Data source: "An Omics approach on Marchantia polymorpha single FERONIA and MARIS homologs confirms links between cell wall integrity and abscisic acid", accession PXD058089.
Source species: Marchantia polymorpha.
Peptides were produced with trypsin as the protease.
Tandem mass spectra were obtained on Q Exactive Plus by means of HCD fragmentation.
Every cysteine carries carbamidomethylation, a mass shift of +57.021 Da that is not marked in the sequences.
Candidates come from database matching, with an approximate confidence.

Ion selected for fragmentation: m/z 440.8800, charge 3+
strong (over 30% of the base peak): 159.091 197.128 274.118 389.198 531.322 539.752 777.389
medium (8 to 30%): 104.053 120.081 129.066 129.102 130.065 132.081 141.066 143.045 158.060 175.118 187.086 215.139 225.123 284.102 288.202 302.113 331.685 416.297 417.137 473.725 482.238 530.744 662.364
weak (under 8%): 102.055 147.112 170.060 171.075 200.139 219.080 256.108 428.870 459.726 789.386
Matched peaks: 102.055 -> a1 | 104.053 -> imm(M) | 159.091 -> imm(W) | 175.118 -> y1 | 200.139 -> y3-NH3^2 | 215.139 -> a2 | 225.123 -> b2-H2O | 274.118 -> int. DW-CO | 288.202 -> y2 | 302.113 -> int. DW | 331.685 -> y5^2 | 389.198 -> y6^2 | 416.297 -> y3 | 417.137 -> int. DWD | 473.725 -> y7-NH3^2 | 482.238 -> y7^2 | 530.744 -> y8-H2O^2 | 531.322 -> y4 | 539.752 -> y8^2 | 662.364 -> y5 | 777.389 -> y6
Proposed sequence: ELDWDMDKLR
Confidence: high
Chemical formula: C57H89N15O19S
Precursor mass error: +0.1 ppm
Backbone bonds with an ion: 8 of 9
Observed mass: 1319.618 Da
Order not fixed by the main ion series: E1-L2